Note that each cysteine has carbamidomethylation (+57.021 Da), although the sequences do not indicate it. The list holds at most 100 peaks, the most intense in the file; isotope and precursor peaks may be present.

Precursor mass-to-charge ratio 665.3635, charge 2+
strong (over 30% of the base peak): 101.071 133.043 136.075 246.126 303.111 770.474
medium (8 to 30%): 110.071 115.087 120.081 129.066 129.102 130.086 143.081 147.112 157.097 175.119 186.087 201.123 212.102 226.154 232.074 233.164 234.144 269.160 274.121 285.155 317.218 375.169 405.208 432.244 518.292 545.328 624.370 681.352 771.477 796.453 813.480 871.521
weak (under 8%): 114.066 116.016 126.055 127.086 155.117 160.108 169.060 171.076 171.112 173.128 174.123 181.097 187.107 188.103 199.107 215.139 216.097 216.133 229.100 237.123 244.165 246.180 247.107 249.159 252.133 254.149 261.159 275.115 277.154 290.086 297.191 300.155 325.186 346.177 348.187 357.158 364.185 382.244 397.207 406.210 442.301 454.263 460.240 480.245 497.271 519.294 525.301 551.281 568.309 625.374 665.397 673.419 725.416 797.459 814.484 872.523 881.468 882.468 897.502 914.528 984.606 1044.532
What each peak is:
115.09: a2+
129.10: y1-H2O+
130.09: y1-NH3+
133.04: imm. C(cam)
143.08: b2+
147.11: y1+
246.18: y2+
275.12: a3+
300.16: int LDA
303.11: b3+
317.22: y3+
357.16: int CLT-H2O
375.17: int CLT
382.24: int PK[+43.0058]L
432.24: y4+
497.27: int PK[+43.0058]LD
545.33: y5+
568.31: int PK[+43.0058]LDA
796.45: y7-NH3+
797.46: y7-NH3+ 13C
813.48: y7+
814.48: y7+ 13C
897.50: y8-NH3+
914.53: y8+
Best hit: AACLTPK[+43.0058]LDAVK - strong, 90%
Molecular formula: C57H100N16O18S
Calculated mass: 1328.7122 Da
Precursor error: +0.2 ppm
Cleavages seen: 9 of 11
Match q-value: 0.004
Protein match: Albumin (Alb, P02770)
Residues: 199-210
Protein's organism: Rattus norvegicus
Residues the ladder does not order: P6-K7

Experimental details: The sample is from Rattus norvegicus. Conditions of this sample: method: nanoLC-MS/MS, data-dependent acquisition, label-free. Digestion enzyme: trypsin.